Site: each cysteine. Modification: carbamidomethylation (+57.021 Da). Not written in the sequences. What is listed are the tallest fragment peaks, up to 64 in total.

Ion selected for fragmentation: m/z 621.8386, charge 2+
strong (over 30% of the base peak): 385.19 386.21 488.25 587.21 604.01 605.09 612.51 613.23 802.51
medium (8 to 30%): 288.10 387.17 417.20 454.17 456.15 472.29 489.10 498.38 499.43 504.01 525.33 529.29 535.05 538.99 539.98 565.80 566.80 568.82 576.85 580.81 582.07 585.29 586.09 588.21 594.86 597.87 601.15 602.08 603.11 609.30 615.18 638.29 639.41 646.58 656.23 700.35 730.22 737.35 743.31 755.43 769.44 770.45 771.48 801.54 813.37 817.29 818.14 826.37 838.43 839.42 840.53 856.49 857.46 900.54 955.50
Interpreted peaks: 288.10 = y2 +LR, 417.20 = y3 +E, 488.25 = y4 +A, 587.21 = y5 +V, 700.35 = y6 +L, 771.48 = y7 +A, 900.54 = y8 +E, 472.29 = b5, 656.23 = b7 +AL, 755.43 = b8 +V, 826.37 = b9 +A, 955.50 = b10 +E, 454.17 = b5-H2O, 638.29 = b7-H2O, 737.35 = b8-H2O, 612.51 = prec-H2O 2+, 489.10 = y4 iso1, 588.21 = y5 iso1, 639.41 = b7-H2O iso1
Best candidate: EAAAEALVAELR (99%)
Modifications: none | Explained intensity: 33% | Bonds covered: 7 of 11 | Residues whose order the peaks leave open: E1-A4, L11-R12

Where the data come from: Protein digestion was performed with trypsin. The technique used to fragment the peptides was CID. Expect fragment mass errors of up to 0.5 m/z.